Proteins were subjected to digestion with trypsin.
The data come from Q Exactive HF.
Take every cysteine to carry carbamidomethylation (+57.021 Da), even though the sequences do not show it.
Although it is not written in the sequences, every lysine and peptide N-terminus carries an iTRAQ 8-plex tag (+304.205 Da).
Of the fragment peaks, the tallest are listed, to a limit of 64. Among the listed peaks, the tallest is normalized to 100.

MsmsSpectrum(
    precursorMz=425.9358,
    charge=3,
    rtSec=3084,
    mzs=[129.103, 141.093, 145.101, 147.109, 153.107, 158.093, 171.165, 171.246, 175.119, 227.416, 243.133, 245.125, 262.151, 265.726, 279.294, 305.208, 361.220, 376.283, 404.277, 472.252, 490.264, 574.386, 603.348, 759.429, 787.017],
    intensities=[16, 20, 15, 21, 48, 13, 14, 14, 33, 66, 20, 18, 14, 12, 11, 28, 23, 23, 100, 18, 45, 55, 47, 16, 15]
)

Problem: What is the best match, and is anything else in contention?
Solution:
#1 VLGVLEVSR, 99%

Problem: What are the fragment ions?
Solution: 158.093 -> y1-17 | 175.119 -> y1 | 243.133 -> internal-LE | 245.125 -> y2-17 | 262.151 -> y2 | 361.220 -> y3 | 376.283 -> a1 | 404.277 -> b1 | 472.252 -> y4-18 | 490.264 -> y4 | 574.386 -> b3 | 603.348 -> y5 | 759.429 -> y7